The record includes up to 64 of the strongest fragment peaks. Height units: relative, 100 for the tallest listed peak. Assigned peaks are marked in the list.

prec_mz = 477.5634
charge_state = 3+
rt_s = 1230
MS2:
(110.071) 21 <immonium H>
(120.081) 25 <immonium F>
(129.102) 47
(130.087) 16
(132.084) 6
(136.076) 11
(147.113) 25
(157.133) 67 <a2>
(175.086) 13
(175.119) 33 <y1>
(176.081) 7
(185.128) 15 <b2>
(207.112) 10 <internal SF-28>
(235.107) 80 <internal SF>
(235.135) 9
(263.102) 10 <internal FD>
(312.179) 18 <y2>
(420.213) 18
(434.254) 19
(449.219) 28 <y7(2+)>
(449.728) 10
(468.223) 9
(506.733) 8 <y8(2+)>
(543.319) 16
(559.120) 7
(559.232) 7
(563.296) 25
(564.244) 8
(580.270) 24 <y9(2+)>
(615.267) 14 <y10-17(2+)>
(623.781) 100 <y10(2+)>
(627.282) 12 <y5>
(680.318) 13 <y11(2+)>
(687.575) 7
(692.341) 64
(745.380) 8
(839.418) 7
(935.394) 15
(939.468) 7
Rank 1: ALSFDNRGEEHR
P(correct): 0.99
Competing matches: none found
Modified residues: none; Chemical formula: C59H91N21O21; Explained intensity: 57%; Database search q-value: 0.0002; Order not shown by the fragments: N6-R7, G8-E10

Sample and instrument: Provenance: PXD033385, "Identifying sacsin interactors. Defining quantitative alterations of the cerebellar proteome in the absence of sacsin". The study covers Homo sapiens and Mus musculus. Enzyme used for proteolysis: trypsin. MS/MS fragmentation: HCD.